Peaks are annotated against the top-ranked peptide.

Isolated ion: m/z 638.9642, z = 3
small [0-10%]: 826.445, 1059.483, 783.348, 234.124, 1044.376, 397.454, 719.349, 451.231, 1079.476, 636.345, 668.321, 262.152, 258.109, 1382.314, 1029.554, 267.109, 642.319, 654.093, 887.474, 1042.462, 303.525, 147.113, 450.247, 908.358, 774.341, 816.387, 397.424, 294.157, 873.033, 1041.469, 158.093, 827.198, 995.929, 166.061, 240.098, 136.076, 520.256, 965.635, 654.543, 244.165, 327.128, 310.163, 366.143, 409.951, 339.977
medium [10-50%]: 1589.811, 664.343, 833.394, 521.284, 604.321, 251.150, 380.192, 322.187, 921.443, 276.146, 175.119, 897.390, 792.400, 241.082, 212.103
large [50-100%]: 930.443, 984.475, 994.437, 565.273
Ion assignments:
y_1 +R: 175.119
y_2 +F: 322.187
y_3 +Q: 450.247
y_4 +A: 521.284
y_5 +M[+15.9949]: 668.321
y_6 +D: 783.348
y_7 +N: 897.390
y_8 +P: 994.437
b_2 +IH: 251.150
b_3 +E: 380.192
b_4 +A: 451.231
b_5 +N: 565.273
b_6 +V: 664.343
b_7 +Q: 792.400
b_8 +E: 921.443
y_1-NH3: 158.093
y_5-CH4SO: 604.321
y_6-CH4SO: 719.349
y_7-CH4SO: 833.394
y_8-CH4SO: 930.443
y_9-CH4SO: 1059.483
a_6: 636.345
int PND: 327.128
Possible peptides:
1. IHEANVQEPNDM[+15.9949]AQFR - very high, 99%
Monoisotopic mass: 1913.8690 Da; Precursor error: +0.9 ppm; Explained intensity: 61%; Cleavages seen: 14 of 15; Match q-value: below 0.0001; Protein: Eukaryotic translation initiation factor 3 subunit L (A0A5K4FC02); Species: Schistosoma mansoni; Residues whose order the peaks leave open: I1-H2

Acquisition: The sample under study is from Schistosoma mansoni. Experimental condition: material: esophageal fragment; time: adult, 45 days after mouse infection. Protease used: trypsin.